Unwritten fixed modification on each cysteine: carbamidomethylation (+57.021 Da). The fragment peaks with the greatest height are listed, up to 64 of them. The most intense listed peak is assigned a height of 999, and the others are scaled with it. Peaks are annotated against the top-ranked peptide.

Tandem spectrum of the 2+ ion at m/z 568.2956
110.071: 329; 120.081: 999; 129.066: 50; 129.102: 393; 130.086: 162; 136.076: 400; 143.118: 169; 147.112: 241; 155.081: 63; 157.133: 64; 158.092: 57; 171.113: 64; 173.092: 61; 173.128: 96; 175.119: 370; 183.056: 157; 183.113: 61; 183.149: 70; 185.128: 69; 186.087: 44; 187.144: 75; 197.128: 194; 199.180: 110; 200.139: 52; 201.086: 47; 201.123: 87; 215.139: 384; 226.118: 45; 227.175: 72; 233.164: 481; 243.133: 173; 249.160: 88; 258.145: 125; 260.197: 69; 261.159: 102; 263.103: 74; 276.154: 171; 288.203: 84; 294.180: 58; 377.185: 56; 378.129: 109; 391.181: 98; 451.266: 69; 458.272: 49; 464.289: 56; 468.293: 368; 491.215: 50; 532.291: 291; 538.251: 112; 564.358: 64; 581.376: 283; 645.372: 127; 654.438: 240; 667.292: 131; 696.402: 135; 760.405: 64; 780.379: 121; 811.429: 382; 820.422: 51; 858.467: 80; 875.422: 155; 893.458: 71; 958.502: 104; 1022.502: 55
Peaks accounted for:
  120.081 imm F
  233.164 a2
  811.429 y7-CH4SO
  175.119 y1
  468.293 y4-CH4SO
  532.291 y4
  581.376 y5-CH4SO
  875.422 y7
  696.402 y6-CH4SO
  645.372 y5
  378.129 int FDD
  958.502 y8-CH4SO
  261.159 b2
  288.203 y2
  760.405 y6
  158.092 y1-NH3
  1022.502 y8
  491.215 b4
ID: LFDDIPM(+15.99)IR
ID confidence: secure, 99%
Modified residues: oxidation on M7; Monoisotopic mass: 1134.5743 Da; Precursor error: +2.0 ppm; Explained intensity: 43%; Cleavages seen: 7 of 8; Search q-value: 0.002; Precursor neutral mass: 1134.577 Da; Order not shown by the fragments: P6-M7

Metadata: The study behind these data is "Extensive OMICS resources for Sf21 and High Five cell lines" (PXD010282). Species in the dataset: Spodoptera frugiperda and Trichoplusia ni. Experimental condition: strain: Sf21; material: cells; extract: tryptic peptides, high pH reversed-phase prefractionated; method: MaxQuant Andromeda peak list, HCD FTMS. The digesting enzyme was trypsin. Where isotope peaks gave a fragment's charge, it was converted to its singly charged m/z.